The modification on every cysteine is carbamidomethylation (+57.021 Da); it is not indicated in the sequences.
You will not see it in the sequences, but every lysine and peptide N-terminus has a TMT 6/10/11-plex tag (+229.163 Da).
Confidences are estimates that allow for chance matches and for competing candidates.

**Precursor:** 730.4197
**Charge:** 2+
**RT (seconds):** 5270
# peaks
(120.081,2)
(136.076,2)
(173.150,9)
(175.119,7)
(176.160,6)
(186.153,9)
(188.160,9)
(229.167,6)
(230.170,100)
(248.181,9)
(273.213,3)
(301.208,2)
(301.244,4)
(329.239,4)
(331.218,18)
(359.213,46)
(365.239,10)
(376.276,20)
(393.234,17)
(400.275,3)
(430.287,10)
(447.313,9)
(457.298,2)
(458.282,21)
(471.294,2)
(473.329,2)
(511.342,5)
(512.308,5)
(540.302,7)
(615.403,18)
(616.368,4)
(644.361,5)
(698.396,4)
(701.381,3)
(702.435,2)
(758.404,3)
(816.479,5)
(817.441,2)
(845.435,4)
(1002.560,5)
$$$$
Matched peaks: 230.170 intact tag, 331.218 a1, 359.213 b1, 376.276 y1, 430.287 a2, 447.313 y2, 458.282 b2, 615.403 y4, 616.368 a3, 644.361 b3, 701.381 b4, 702.435 y5, 758.404 b5, 816.479 y7, 817.441 a6, 845.435 b6, 1002.560 y8
Candidate peptides: {"EVWGGSPAAK": 0.99}
Elemental formula: C61[13C]8H108N14[15N]2O18
Calculated mass: 1458.8237 Da
Mass error: +0.8 ppm
Matched intensity: 68%
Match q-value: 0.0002
Protein match: Uncharacterized protein (EHUX00137_LOCUS31641, A0A7S3T3J0)
Observed mass: 1458.825 Da
Order taken from the database: P7-A8

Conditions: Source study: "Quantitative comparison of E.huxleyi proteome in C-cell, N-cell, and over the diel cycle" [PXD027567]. Sample source (organism): Emiliania huxleyi. The protein sample was treated with trypsin for digestion. MS/MS on Q Exactive HF, fragmentation by HCD.